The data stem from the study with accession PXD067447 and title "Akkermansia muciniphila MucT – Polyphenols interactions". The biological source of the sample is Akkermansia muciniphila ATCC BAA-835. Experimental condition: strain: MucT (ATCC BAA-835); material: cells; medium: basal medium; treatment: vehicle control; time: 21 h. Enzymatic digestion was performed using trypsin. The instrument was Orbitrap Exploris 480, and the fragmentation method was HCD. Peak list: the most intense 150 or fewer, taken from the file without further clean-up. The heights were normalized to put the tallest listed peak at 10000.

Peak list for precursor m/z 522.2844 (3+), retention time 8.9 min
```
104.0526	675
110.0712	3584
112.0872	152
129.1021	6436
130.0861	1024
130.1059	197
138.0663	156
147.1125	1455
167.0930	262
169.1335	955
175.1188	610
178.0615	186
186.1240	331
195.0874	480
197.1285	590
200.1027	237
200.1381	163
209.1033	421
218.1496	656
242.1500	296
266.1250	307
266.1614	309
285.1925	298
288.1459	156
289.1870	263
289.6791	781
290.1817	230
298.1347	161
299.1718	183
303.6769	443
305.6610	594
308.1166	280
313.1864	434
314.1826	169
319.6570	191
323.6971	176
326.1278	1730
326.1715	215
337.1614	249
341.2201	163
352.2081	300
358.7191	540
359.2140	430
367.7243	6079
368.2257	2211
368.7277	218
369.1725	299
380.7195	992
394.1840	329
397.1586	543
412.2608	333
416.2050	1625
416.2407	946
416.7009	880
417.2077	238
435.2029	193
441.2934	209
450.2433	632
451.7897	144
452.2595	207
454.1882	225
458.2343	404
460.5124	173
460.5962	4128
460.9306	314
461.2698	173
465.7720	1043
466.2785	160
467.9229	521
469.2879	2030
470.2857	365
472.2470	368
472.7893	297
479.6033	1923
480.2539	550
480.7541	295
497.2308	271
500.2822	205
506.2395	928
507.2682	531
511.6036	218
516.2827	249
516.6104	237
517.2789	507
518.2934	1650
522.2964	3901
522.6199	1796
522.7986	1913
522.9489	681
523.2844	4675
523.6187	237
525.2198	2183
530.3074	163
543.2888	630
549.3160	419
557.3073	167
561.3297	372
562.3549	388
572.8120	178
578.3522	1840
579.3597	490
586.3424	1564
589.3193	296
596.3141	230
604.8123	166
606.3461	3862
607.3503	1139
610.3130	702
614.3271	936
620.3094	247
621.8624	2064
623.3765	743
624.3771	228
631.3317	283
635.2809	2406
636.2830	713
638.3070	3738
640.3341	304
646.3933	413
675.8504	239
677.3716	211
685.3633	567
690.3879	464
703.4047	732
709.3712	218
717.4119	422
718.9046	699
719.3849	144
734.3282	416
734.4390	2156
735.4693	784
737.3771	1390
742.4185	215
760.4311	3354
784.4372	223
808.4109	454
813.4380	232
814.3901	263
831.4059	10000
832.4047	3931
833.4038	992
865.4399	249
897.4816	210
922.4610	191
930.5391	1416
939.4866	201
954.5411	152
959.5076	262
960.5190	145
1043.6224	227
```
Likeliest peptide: RALAGHKPVEAMER
Chance of being right: 99%
Monoisotopic mass: 1563.8304 Da
Cleavages seen: 7 of 13
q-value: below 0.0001
Source protein: Transcription termination factor Rho (rho, B2UQ10)
Species: Akkermansia muciniphila
Order taken from the database: R1-G5, P8-V9, M12-E13
Ion assignments: 831.4059 y7, 367.7243 b7 2+, 832.4047 y7 iso1, 606.3461 b6, 110.0712 imm(H), 635.2809 y5, 368.2257 b7 2+ iso1, 734.4390 b7, 469.2879 b5, 578.3522 a6, 416.2050 y7 2+, 607.3503 b6 iso1, 833.4038 y7 iso2, 506.2395 y4, 636.2830 y5 iso1, 104.0526 imm(M), 175.1188 y1, 480.2539 y8 2+, 358.7191 b7-H2O 2+, 579.3597 a6 iso1, 303.6769 b6 2+, 313.1864 int ALAG, 359.2140 b7-NH3 2+, 717.4119 b7-NH3, 266.1250 int AGH, 242.1500 int LAG, 589.3193 b6-NH3, 480.7541 y8 2+ iso1, 516.2827 p-H2O 3+, 516.6104 p-NH3 3+, 368.7277 b7 2+ iso2, 326.1715 int PVE, 441.2934 a5, 452.2595 b5-NH3, 435.2029 y3, 557.3073 b11-NH3 2+, 530.3074 b10 2+, 112.0872 imm(R-NH3)
Further peaks fit a co-eluting peptide: MGHAGAIVAGGKGTAAAK (3+, m/z 523.28): 147.1125 y1, 218.1496 y2, 289.1870 y3, 326.1278 b3, 454.1882 b5, 461.2698 y5, 518.2934 y6, 525.2198 b6, 638.3070 b7, 703.4047 y8, 737.3771 b8, 760.4311 y9, 808.4109 b9, 865.4399 b10, 922.4610 b11, 930.5391 y11, 1043.6224 y12